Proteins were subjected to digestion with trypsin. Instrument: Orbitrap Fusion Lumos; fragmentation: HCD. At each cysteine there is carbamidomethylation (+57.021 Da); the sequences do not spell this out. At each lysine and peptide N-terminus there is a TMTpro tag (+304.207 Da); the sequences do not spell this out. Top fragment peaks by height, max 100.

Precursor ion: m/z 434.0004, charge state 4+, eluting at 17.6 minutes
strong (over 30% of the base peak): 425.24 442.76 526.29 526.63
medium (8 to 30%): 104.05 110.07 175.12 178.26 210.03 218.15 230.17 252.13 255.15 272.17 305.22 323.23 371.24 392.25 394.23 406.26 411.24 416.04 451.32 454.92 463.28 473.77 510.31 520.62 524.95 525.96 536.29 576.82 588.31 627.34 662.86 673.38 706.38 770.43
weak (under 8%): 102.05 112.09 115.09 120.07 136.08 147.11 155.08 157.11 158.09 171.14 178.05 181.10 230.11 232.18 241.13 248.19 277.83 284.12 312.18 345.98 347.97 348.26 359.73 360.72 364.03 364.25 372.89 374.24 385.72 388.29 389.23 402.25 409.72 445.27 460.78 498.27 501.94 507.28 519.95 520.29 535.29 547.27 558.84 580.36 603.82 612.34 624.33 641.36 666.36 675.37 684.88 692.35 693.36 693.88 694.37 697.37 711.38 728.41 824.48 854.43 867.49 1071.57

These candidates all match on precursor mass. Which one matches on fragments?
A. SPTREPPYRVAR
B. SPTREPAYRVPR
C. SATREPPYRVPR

SATREPPYRVPR, candidate C. Per candidate, the matched b and y ions number 3 for A, 7 for B and 13 for C.

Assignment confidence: 99%
Interpreted peaks: imm. E at 102.05, imm. R-NH3 at 112.09, imm. Y at 136.08, y1-H2O+ at 157.11, y1-NH3+ at 158.09, y1+ at 175.12, y2-NH3+ at 255.15, y2+ at 272.17, intact tag at 305.22, b4++ at 360.72, a1+ at 364.25, y3+ at 371.24, y6-NH3++ at 385.72, b1+ at 392.25, y6++ at 394.23, b5++ at 425.24, y7++ at 442.76, b2-H2O+ at 445.27, b9+++ at 454.92, b2+ at 463.28, b6++ at 473.77, y8-H2O++ at 498.27, y8++ at 507.28, y4-NH3+ at 510.31, y9-NH3++ at 576.82, b8++ at 603.82, y10-NH3++ at 627.34, y11-NH3++ at 662.86, y5-NH3+ at 673.38, y6-NH3+ at 770.43, y7-NH3+ at 867.49